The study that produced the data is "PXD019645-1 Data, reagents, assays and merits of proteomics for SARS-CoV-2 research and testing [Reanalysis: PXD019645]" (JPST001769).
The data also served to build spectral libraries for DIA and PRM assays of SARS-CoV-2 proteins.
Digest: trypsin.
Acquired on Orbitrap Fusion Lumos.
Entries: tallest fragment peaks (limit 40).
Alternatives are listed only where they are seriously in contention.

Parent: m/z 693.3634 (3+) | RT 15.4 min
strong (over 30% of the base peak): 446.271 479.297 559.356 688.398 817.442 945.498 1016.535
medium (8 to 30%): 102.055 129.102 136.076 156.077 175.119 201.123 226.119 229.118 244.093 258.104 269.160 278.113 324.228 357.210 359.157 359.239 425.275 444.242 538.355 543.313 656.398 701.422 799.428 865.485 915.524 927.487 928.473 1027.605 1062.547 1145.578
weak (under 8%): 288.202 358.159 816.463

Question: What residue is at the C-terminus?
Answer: R (arginine).

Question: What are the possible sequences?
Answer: DKLSVLYNEAQEELSALR
Chance of being right: 0.99
Not ruled out: n/a

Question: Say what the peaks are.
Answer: 817.44 y7, 945.50 y8, 688.40 y6, 446.27 y4, 559.36 y5, 1016.54 y9, 136.08 imm. Y, 201.12 int(LS), 928.47 y8-NH3, 927.49 y8-H2O, 656.40 b6, 543.31 b5, 175.12 y1, 359.24 y3, 244.09 int(NE), 1145.58 y10, 1062.55 b9, 278.11 int(YN), 102.06 imm. E, 357.21 b3, 799.43 y7-H2O, 226.12 b2-H2O, 444.24 b4, 288.20 y2

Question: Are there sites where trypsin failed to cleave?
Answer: Missed cleavages: 1; C-terminal to K2.